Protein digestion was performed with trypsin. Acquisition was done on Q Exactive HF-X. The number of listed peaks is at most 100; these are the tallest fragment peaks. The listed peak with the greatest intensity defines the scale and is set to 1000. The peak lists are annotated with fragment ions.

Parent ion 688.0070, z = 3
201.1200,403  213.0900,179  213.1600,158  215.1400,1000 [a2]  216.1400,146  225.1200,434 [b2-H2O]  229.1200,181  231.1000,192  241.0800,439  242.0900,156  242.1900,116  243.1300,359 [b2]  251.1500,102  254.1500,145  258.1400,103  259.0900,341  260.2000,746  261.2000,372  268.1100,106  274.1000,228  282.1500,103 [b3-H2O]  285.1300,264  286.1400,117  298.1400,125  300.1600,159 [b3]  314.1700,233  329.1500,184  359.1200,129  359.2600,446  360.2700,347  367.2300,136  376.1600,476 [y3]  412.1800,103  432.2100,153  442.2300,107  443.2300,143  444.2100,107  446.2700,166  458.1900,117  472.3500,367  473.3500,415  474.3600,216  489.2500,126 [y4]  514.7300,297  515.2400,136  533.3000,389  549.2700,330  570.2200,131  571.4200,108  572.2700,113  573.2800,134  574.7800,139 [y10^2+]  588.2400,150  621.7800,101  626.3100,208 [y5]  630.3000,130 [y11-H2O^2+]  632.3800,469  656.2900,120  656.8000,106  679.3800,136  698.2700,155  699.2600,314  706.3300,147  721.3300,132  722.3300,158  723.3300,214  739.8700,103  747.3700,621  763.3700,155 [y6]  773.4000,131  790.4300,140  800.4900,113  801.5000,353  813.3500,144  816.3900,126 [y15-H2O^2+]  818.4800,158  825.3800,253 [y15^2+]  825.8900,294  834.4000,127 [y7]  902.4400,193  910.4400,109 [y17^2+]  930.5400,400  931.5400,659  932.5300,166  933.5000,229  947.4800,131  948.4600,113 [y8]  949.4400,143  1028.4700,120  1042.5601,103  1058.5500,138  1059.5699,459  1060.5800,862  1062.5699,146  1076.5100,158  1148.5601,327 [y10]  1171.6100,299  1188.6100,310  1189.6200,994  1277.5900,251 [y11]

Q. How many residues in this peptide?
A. Residues: 19.

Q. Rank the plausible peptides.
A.
  ELGLGDTVESLNAHHIHGY (0.99)

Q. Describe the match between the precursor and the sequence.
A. Theoretical m/z = 688.0045, thus error = +3.7 ppm.

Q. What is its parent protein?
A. Squalene monooxygenase (Sqle, P52020), residues 176 to 194.